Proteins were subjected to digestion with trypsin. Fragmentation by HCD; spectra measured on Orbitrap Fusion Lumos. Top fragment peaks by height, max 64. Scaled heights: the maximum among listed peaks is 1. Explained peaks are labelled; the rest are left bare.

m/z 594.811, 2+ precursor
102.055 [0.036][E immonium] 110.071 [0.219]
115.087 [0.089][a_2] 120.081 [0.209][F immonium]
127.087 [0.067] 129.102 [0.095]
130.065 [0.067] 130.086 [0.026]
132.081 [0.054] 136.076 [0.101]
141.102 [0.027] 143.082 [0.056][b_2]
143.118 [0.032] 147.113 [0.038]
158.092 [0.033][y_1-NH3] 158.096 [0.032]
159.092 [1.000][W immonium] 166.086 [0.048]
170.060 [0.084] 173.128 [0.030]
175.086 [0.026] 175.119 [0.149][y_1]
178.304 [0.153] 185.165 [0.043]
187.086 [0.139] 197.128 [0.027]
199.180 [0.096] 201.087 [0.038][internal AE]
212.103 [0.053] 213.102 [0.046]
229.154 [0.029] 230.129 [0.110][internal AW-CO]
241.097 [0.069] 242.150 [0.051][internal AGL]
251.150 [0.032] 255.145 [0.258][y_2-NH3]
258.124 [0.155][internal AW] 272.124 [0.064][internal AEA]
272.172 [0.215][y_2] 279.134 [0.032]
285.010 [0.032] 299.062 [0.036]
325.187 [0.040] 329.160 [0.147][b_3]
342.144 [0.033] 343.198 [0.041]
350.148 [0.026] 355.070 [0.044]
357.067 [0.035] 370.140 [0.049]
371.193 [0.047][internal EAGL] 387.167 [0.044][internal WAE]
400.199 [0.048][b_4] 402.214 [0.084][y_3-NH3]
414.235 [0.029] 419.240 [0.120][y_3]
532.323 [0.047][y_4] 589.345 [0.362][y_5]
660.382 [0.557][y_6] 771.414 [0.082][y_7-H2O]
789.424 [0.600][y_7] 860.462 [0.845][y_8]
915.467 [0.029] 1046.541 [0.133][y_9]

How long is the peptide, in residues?
The peptide has 11 residues.

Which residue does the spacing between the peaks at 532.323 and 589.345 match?
Difference 57.022, in line with glycine (G) (residue mass 57.021).

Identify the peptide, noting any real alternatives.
{"AAWAEAGLFPR": "firm"}

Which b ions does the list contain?
b2, b3 and b4.